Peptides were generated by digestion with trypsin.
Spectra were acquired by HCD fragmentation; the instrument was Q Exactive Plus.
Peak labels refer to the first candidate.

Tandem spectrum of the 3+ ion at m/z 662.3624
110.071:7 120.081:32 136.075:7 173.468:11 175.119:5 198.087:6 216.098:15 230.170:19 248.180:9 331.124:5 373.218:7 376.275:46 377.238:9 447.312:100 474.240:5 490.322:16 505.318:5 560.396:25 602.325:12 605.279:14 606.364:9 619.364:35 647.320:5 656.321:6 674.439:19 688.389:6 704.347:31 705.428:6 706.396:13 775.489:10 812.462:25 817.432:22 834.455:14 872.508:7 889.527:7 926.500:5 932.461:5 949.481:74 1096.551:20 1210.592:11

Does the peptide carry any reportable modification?
Yes, it is modified: a TMT 6/10/11-plex tag on the N-terminus and a TMT 6/10/11-plex tag on K13.

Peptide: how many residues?
Number of residues: 13.

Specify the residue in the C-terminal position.
Lysine, K.

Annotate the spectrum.
- 376.275: y1
- 447.312: y2
- 560.396: y3
- 674.439: y4
- 775.489: y5
- 889.527: y6
- 377.238: b1
- 490.322: b2
- 619.364: b3
- 706.396: b4
- 834.455: b5
- 949.481: b6
- 1096.551: b7
- 1210.592: b8
- 872.508: y6-NH3
- 688.389: b4-H2O
- 817.432: b5-NH3
- 932.461: b6-NH3
- 198.087: internal-SQ-H2O
- 216.098: internal-SQ
- 331.124: internal-SQD
- 120.081: immonium F
- 230.170: whole tag

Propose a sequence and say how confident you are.
1. (+229.16)-FIESQDFNTNIAK(+229.16) (very high)

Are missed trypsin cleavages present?
Count: 0.

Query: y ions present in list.
y1, y2, y3, y4, y5 and y6.